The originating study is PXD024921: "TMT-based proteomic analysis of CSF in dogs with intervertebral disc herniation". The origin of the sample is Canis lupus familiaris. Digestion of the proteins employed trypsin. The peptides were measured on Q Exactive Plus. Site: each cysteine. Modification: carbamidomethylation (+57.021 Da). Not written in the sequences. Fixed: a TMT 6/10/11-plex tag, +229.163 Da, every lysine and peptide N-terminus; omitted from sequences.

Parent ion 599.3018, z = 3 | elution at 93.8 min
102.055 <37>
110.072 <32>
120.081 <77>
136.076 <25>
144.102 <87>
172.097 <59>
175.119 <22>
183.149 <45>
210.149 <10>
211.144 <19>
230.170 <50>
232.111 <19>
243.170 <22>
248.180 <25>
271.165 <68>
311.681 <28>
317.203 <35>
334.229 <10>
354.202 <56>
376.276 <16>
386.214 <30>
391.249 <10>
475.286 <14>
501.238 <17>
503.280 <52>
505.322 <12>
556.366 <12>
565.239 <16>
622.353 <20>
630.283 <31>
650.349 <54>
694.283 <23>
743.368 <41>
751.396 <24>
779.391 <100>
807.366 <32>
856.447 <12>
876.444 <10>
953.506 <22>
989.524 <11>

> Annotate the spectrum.
175.119 y_1; 565.239 y_4; 694.283 y_5; 807.366 y_6; 317.203 b_1; 503.280 b_2; 650.349 b_3; 779.391 b_4; 876.444 b_5; 989.524 b_6; 386.214 y_3-CH4SO; 501.238 y_4-CH4SO; 630.283 y_5-CH4SO; 743.368 y_6-CH4SO; 856.447 y_7-CH4SO; 953.506 y_8-CH4SO; 475.286 a_2; 622.353 a_3; 751.396 a_4; 102.055 imm E; 120.081 imm F; 230.170 intact tag

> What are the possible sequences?
#1 SWFEPLLEDM(ox)QR - 0.99

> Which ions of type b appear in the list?
b1, b2, b3, b4, b5 and b6.

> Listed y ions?
y1, y4, y5 and y6.